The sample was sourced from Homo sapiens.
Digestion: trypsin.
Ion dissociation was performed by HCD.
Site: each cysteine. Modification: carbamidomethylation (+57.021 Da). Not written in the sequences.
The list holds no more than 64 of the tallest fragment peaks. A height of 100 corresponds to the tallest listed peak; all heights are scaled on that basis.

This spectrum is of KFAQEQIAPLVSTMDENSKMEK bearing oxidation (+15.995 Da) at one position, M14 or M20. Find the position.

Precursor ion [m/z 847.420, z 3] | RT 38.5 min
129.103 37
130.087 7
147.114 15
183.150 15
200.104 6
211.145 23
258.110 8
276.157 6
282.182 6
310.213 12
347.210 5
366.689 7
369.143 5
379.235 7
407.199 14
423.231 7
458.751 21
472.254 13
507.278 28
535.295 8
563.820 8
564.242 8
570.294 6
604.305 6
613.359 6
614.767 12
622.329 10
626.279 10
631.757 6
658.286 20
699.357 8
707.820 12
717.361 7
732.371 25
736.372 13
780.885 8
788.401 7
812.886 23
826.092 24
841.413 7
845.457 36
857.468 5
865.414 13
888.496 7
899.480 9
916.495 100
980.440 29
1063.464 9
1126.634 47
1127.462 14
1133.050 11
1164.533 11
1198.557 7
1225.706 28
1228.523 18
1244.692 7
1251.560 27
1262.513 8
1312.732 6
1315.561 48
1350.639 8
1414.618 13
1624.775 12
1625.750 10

The modified site is M14, giving KFAQEQIAPLVSTM[Oxidation]DENSKMEK. The site that agrees with y3+ at 407.199, y7+ at 865.414 and y8+ at 980.440 is M14 and not M20.

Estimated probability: 99%
Fragment annotation: 129.10: y1-H2O+, 130.09: y1-NH3+, 147.11: y1+, 183.15: int PL-CO, 200.10: int AQ, 211.15: int PL, 258.11: int QE, 276.16: y2+, 282.18: int IAP, 310.21: int PLV, 347.21: b3+, 366.69: b6++, 407.20: y3+, 423.23: b7++, 458.75: b8++, 507.28: b9++, 535.30: y4+, 563.82: b10++, 564.24: y9++, 613.36: b11++, 614.77: y10++, 622.33: y5+, 626.28: y11-CH4SO++, 658.29: y11++, 707.82: y12++, 732.37: b6+, 736.37: y6+, 780.89: y14-CH4SO++, 812.89: y14++, 826.09: p-CH4SO+++, 841.41: p-H2O+++, 845.46: b7+, 865.41: y7+, 888.50: a8+, 916.50: b8+, 980.44: y8+, 1126.63: b10+, 1133.05: b20++, 1164.53: y10-CH4SO+, 1225.71: b11+, 1228.52: y10+, 1251.56: y11-CH4SO+, 1312.73: b12+, 1315.56: y11+, 1414.62: y12+, 1624.78: y14+